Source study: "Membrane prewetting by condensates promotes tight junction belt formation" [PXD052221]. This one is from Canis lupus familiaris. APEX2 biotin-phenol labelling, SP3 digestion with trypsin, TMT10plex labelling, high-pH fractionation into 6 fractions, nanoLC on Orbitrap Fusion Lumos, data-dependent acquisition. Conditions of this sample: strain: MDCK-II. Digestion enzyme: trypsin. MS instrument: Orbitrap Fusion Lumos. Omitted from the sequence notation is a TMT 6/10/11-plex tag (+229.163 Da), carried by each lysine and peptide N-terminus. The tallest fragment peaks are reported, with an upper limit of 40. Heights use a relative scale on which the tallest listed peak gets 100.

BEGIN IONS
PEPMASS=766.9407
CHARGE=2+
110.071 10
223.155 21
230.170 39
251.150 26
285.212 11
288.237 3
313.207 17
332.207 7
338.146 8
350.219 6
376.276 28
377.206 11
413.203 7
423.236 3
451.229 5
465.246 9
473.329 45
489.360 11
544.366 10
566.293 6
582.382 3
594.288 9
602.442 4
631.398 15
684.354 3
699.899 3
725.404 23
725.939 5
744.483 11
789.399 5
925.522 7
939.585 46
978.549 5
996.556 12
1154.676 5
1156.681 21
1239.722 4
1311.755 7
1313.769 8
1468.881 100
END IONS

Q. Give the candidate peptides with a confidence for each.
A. M[+15.9949]PSLDISAPK - confident, 99%

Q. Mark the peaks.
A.
whole tag: 230.170
y1: 376.276
b1: 377.206
int PSLD: 413.203
y2: 473.329
y3: 544.366
y4: 631.398
b5-CH4SO: 725.404
y5: 744.483
b5: 789.399
b7-CH4SO: 925.522
b8-CH4SO: 996.556
y9: 1156.681

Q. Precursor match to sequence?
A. Theoretical m/z 766.9416; mass error -1.1 ppm.

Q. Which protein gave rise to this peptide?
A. AHNAK nucleoprotein (AHNAK, A0A8C0MJ24), residues 5149 to 5158.